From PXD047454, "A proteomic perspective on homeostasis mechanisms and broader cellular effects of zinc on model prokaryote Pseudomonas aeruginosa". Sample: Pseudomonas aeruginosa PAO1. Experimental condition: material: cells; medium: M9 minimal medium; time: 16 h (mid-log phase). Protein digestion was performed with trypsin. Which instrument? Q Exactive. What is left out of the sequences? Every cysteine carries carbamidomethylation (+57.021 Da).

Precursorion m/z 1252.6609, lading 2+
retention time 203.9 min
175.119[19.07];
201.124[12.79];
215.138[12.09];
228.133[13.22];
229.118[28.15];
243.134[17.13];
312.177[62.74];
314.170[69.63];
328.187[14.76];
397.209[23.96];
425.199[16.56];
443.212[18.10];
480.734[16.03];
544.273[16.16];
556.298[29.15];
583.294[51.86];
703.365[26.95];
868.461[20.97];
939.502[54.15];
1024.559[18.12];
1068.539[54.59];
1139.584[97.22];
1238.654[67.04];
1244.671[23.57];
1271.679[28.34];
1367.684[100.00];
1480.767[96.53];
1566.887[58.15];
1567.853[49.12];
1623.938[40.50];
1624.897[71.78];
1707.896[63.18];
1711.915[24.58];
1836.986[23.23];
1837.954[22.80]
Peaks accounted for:
175.119 y1
312.177 y2
583.294 y5
868.461 y8
939.502 y9
1068.539 y10
1139.584 y11
1238.654 y12
1367.684 y13
1480.767 y14
1707.896 y16
243.134 b2
314.170 b3
556.298 b5
1024.559 b9
215.138 a2
201.124 int EV-CO
228.133 int NL
229.118 int EV
443.212 int EALE
Candidate: IEALELQNLLEVAEATAIAAEHR
Confidence: very likely, 90%
Alternatives: n/a
PTMs: none
Chemical formula: C109H182N30O37
From protein: Succinate dehydrogenase flavoprotein subunit (sdhA, Q9I3D5)
Position in protein: 513-535
Protein's organism: Pseudomonas aeruginosa
Observed mass: 2503.307 Da
Residues the ladder does not order: I1-E2, L4-E5, L6-Q7, N8-L9, T16-I18, A19-E21